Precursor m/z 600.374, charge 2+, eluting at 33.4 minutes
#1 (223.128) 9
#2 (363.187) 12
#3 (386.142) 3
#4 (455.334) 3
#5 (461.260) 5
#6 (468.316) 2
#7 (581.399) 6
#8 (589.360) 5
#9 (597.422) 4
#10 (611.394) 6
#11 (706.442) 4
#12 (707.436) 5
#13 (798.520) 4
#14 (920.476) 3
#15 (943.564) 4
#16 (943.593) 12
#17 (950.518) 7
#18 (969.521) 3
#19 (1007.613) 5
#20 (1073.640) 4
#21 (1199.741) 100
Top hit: KQLLQILSEK (highly likely, 90%)
Chemical formula: C54H98N14O16; Backbone bonds with an ion: 3 of 9; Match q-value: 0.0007; Species: Brucella abortus; Measured neutral mass: 1198.733 Da
Annotated peaks:
#1 (223.128) 9 (?)
#2 (363.187) 12 (y3)
#3 (386.142) 3 (?)
#4 (455.334) 3 (?)
#5 (461.260) 5 (?)
#6 (468.316) 2 (?)
#7 (581.399) 6 (?)
#8 (589.360) 5 (y5)
#9 (597.422) 4 (?)
#10 (611.394) 6 (b5)
#11 (706.442) 4 (?)
#12 (707.436) 5 (b6-NH3)
#13 (798.520) 4 (?)
#14 (920.476) 3 (?)
#15 (943.564) 4 (?)
#16 (943.593) 12 (y8)
#17 (950.518) 7 (?)
#18 (969.521) 3 (?)
#19 (1007.613) 5 (?)
#20 (1073.640) 4 (?)
#21 (1199.741) 100 (parent)

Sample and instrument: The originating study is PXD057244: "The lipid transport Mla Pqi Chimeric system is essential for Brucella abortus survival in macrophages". Biological source: Brucella abortus. The sample: material: cell lysate; extract: Strep-tag affinity pull-down of MpcA (MagStrep XT beads). Peptides were generated by digestion with trypsin. Run on timsTOF Pro.